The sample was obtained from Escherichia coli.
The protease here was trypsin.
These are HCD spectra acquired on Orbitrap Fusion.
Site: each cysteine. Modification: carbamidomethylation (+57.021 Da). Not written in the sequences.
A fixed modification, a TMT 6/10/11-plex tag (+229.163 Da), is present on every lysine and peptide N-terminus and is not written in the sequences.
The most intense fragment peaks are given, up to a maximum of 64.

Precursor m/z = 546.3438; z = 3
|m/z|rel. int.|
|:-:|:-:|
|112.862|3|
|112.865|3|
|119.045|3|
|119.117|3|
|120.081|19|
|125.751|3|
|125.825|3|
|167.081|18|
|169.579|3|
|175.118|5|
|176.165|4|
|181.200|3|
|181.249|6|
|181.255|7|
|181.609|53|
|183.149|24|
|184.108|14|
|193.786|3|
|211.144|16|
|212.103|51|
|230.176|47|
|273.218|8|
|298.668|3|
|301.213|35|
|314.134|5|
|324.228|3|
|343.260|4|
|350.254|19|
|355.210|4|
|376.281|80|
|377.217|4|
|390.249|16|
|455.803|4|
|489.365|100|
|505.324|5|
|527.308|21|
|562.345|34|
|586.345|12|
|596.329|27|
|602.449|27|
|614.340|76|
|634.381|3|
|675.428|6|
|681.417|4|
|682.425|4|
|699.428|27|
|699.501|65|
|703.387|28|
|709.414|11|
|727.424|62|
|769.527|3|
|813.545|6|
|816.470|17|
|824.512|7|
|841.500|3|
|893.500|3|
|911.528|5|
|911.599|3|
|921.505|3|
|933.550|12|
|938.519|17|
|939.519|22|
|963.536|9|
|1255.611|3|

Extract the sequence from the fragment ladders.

Precursor m/z 546.3438, charge 3+, neutral mass 1636.010 Da.

The y series goes from the C-terminus, and its starting value is water plus a proton (19.018):
y1 376.281: +357.263 = K(+229.16)
y2 489.365: +113.084 = L/I
y3 602.449: +113.084 = L/I
y4 699.501: +97.052 = P
y5 813.545: +114.044 = N
From the last y ion up to MH+: 823.47 = a gap that this step does not resolve

b series, reading in from the N-terminus, initial value a proton (1.007):
b1 301.213: +300.206 = A with the terminal +229.16
b3 527.308: +226.095 = possibly E + P
b4 614.340: +87.032 = S
b5 727.424: +113.084 = L/I
b7 938.519: +211.095 = possibly N + P

From b 727.424, y 813.545 and the neutral mass: 97.06 = P

That gives A<gap 226.095>SLPNPLLK; these steps do not settle the rest. L is written for L/I.

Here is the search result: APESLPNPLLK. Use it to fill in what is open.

PE weighs 226.095, for the gap of 226.095.
Total: 1635.997 Da calculated, 1636.010 Da from the precursor.

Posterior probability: 99%
Ion assignments:
  183.149 int(LP-CO)
  184.108 int(PN-CO)
  211.144 int(LP)
  212.103 int(PN)
  301.213 b1
  350.254 y4^2
  376.281 y1
  455.803 y6^2
  489.365 y2
  527.308 b3
  586.345 a4
  596.329 b4-H2O
  602.449 y3
  614.340 b4
  699.428 a5
  699.501 y4
  709.414 b5-H2O
  727.424 b5
  813.545 y5
  938.519 b7